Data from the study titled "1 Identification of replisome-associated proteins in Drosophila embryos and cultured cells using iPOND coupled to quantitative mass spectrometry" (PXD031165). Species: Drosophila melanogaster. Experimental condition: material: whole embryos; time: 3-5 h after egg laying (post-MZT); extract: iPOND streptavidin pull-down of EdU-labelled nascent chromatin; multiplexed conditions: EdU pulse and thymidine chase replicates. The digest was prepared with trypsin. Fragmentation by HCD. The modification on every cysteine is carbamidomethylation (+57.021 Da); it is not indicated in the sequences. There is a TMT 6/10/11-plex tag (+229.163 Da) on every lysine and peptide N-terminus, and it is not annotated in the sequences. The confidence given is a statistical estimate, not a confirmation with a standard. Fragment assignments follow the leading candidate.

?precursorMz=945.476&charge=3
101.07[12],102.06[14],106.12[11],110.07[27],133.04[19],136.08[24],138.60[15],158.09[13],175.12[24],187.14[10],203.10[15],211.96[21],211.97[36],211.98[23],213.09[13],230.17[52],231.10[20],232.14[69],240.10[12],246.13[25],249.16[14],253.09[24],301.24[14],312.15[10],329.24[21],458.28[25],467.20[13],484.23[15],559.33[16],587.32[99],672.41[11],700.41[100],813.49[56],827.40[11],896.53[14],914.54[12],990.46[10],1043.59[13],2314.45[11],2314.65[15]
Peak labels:
* 101.07 = Q immonium
* 102.06 = E immonium
* 110.07 = H immonium
* 133.04 = C(cam) immonium
* 136.08 = Y immonium
* 158.09 = y1-NH3+
* 175.12 = y1+
* 203.10 = internal-TE-CO
* 213.09 = internal-TE-H2O
* 230.17 = cleaved tag
* 231.10 = internal-TE
* 232.14 = y2+
* 253.09 = internal-HD
* 301.24 = a1+
* 329.24 = b1+
* 458.28 = b2+
* 467.20 = y4-NH3+
* 484.23 = y4+
* 559.33 = a3+
* 587.32 = b3+
* 672.41 = a4+
* 700.41 = b4+
* 813.49 = b5+
* 827.40 = y7+
* 896.53 = b6-H2O+
* 914.54 = b6+
* 990.46 = y8+
* 1043.59 = b7+
Best candidate: VEELITEQCLADTLYLTEHDGR
Chance of being right: 0.99
Mods: only the fixed ones
Chemical formula: C119[13C]4H197N30[15N]O43S
Cleavages seen: 12 of 21
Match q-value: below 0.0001
Neutral mass: 2833.406 Da
Order not shown by the fragments: Q8-L14, L16-E18, H19-D20